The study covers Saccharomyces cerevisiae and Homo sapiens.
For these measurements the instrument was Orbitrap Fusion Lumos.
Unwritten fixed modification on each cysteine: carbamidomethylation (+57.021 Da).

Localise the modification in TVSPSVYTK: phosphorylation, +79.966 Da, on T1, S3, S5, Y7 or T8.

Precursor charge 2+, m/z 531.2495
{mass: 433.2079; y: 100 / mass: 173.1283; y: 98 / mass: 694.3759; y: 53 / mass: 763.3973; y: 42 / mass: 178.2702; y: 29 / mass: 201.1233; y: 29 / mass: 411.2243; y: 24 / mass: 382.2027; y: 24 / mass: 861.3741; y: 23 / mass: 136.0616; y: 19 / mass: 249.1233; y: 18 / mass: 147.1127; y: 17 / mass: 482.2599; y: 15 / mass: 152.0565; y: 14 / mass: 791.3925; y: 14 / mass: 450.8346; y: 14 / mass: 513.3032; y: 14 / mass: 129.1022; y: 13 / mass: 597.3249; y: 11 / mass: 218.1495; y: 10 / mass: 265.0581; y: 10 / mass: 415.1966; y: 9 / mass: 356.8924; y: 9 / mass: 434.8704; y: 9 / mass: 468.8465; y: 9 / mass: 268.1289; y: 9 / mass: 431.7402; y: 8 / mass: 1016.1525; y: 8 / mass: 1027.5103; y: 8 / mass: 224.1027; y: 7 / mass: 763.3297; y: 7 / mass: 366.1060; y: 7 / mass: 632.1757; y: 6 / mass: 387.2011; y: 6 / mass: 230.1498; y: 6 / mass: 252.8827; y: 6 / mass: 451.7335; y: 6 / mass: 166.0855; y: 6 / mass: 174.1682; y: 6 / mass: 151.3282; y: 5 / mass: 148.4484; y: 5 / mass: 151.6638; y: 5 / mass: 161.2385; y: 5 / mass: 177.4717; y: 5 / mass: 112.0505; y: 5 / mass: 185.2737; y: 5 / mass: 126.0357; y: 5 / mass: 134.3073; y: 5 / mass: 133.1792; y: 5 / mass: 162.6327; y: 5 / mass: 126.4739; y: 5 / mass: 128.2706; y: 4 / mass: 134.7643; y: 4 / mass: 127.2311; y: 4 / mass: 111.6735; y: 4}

The ions b2 at 201.1233 and y7 at 861.3741 fit S3 and not T1. The ions y5 at 597.3249 and y6 at 694.3759 fit S3 and not S5. y3 at 411.2243, y5 at 597.3249 and y6 at 694.3759 will fit S3 but will not fit Y7. S3 is the modified position, so the peptide reads TVS(ph)PSVYTK.

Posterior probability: 99%
Fragment ions: 173.1283: a2, 694.3759: y6, 763.3973: y7-H3PO4, 201.1233: b2, 411.2243: y3, 382.2027: y7-H3PO4++, 861.3741: y7, 147.1127: y1, 482.2599: precursor-H3PO4++, 129.1022: y1-H2O, 597.3249: y5, 265.0581: internal S(ph)P, 431.7402: y8-H3PO4++, 230.1498: y2-H2O